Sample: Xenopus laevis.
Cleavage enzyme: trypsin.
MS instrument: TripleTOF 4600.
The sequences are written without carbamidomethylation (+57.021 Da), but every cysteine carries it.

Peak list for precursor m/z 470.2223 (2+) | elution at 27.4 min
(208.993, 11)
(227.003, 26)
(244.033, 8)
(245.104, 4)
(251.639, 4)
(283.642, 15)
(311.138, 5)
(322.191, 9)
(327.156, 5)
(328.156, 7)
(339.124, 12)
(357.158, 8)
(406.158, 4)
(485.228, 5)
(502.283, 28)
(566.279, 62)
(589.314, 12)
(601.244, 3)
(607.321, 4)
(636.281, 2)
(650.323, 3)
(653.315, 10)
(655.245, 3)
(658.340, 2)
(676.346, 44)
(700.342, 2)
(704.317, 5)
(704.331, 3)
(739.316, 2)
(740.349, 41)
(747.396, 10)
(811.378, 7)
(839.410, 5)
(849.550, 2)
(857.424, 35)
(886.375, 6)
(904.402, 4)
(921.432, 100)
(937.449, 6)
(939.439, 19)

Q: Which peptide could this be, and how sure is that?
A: QASSPM[Oxidation]FR (prob. 0.99)

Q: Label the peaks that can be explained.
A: [(283.642, "y4 2+"), (322.191, "y2"), (327.156, "y5 2+"), (502.283, "y4-CH4SO"), (566.279, "y4"), (589.314, "y5-CH4SO"), (601.244, "b6-NH3"), (636.281, "y5-NH3"), (653.315, "y5"), (676.346, "y6-CH4SO"), (740.349, "y6"), (811.378, "y7"), (939.439, "precursor")]

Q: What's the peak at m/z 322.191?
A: mz=322.191; ion=y2; description=the last 2 residues (FR), charge 1+

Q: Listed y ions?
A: y2, y4, y5, y6 and y7.